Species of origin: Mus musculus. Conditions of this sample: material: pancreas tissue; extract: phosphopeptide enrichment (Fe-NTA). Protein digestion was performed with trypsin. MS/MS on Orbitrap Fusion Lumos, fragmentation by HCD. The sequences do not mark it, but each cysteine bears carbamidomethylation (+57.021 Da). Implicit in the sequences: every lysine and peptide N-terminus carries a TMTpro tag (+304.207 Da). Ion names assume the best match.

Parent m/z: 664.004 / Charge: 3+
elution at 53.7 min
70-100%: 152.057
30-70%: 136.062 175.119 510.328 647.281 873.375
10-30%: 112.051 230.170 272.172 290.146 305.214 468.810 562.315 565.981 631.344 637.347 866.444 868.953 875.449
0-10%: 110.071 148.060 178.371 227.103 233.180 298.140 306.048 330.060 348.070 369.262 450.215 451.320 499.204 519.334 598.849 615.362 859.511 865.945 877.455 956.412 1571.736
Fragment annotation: 175.119 -> y1 +R; 290.146 -> y2 +D; 647.281 -> y5 +PME; 873.375 -> y7 +PE; 369.262 -> b1(2+) +K; 468.810 -> b3(2+) +AQ; 956.412 -> y8-H3PO4; 510.328 -> b4-H3PO4(2+); 631.344 -> parent-H3PO4(3+); 305.214 -> cleaved tag
Hits:
* KAQT[+79.9663]PEPMEDR - 0.99
Modifications: phosphorylation on T4 | Molecular formula: C69[13C]14H139N18[15N]4O29PS | Monoisotopic mass: 1988.9888 Da | Backbone bonds with an ion: 6 of 10 | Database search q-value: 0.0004 | From protein: Coiled-coil domain-containing protein 9B (Ccdc9b, A3KGF9)